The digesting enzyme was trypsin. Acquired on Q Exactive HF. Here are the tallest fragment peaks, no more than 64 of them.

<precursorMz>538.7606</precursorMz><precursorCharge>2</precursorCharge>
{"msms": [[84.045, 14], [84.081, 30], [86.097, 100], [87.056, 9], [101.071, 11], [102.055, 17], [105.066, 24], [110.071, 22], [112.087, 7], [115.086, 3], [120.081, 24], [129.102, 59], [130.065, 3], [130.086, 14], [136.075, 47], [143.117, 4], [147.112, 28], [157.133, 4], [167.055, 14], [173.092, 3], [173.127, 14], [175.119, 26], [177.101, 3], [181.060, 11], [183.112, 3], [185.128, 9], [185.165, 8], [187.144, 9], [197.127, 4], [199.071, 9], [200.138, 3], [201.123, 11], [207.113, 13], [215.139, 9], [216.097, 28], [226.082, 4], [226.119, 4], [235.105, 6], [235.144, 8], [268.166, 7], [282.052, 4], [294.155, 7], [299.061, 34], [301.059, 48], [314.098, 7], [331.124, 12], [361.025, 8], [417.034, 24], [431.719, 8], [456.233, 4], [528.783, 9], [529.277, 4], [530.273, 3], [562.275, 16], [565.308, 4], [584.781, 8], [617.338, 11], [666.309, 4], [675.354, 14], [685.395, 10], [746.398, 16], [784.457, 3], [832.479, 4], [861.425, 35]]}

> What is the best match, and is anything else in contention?
SQDALNC(+57.02)LR
Confidence in the match: 0.99

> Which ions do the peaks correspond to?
{"84.045": "immonium Q-NH3", "86.097": "immonium L/I", "87.056": "immonium N", "101.071": "immonium Q", "112.087": "immonium R-NH3", "175.119": "y_1", "199.071": "b_2-NH3", "216.097": "b_2", "314.098": "b_3-NH3", "331.124": "b_3", "562.275": "y_4", "675.354": "y_5", "746.398": "y_6", "861.425": "y_7"}

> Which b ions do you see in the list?
b2 and b3.